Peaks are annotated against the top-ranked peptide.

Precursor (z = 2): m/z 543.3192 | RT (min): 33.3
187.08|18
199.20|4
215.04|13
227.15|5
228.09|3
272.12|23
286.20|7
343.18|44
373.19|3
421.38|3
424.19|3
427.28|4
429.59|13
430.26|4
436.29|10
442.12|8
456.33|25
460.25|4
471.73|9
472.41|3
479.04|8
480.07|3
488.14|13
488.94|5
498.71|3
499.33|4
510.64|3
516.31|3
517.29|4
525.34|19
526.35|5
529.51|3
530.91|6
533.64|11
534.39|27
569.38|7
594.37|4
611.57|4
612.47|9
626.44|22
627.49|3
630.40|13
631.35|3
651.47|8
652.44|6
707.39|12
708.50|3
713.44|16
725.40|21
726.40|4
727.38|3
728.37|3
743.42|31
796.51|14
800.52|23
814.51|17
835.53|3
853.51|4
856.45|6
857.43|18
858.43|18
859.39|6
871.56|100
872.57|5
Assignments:
mz,ion
187.08,a2
215.04,b2
272.12,y2
286.20,b3
343.18,y3
373.19,b4
436.29,y9(2+)
456.33,y4
460.25,b5
499.33,b6-H2O
517.29,b6
534.39,p-H2O(2+)
569.38,y5
612.47,b7-H2O
626.44,y6
627.49,y6 isotope
630.40,b7
631.35,b7 isotope
713.44,y7
725.40,b8-H2O
726.40,b8-H2O isotope
743.42,b8
796.51,b9-H2O
800.52,y8
814.51,b9
853.51,y9-H2O
871.56,y9
872.57,y9 isotope
What it could be:
  TIASSGILAPR 99%
Mods: none
Theoretical neutral mass: 1084.6241 Da
Precursor error: -0.2 ppm
Backbone bonds with an ion: 8 of 10
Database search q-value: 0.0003
Neutral mass: 1084.624 Da
Order not fixed by the main ion series: T1-I2, P10-R11

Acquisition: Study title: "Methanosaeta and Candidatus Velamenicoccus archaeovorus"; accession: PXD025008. The sample: run type: fraction series; organism: Methanosaeta and Candidatus Velamenicoccus archaeovorus (enrichment culture); material: cells; medium: methanogenic medium with limonene as carbon source; fraction: gel slice 10. The proteins were cleaved with trypsin. Spectra were recorded on LTQ Orbitrap Velos using CID fragmentation. Low-resolution MS/MS; allow 0.5 m/z on fragment masses.